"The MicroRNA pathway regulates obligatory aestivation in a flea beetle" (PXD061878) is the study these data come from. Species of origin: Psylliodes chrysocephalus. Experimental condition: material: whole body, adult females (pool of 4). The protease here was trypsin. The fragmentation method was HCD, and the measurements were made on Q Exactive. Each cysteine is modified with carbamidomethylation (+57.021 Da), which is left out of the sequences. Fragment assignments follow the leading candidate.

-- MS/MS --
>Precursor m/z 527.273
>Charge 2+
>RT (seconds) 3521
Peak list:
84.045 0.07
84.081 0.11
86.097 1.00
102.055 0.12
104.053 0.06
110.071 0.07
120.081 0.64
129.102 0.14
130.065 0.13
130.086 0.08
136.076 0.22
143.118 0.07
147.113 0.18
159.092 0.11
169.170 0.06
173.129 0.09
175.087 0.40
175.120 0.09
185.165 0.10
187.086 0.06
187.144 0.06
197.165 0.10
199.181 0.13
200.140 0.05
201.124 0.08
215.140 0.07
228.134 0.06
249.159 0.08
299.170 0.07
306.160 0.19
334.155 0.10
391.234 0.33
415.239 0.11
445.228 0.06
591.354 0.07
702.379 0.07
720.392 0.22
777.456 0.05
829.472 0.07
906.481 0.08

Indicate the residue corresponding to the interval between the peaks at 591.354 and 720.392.
Here the gap is 129.038, a match for glutamate (E) with its residue mass of 129.043.

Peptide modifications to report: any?
No, none to report.

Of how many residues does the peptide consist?
8 residues.

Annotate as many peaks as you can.
147.113 is y1+; 391.234 is y3+; 591.354 is y5+; 720.392 is y6+; 334.155 is b2+; 129.102 is y1-H2O+; 130.086 is y1-NH3+; 702.379 is y6-H2O+; 445.228 is y7-NH3++; 306.160 is a2+; 173.129 is SL-CO internal; 201.124 is SL internal; 84.045 is E-H2O immonium; 84.081 is K-NH3 immonium; 86.097 is L/I immonium; 102.055 is E immonium; 120.081 is F immonium; 159.092 is W immonium

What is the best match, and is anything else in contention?
1. FWESLPFK [secure, 99%]

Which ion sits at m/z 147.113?
The peak at m/z 147.113 is assigned to y1+, which represents the last residue (K), charge 1+.

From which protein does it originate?
Carboxylic ester hydrolase (PSYICH_LOCUS2120, A0A9P0CIA8), residues 536 to 543.

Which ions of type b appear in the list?
b2.

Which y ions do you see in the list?
y1, y3, y5 and y6.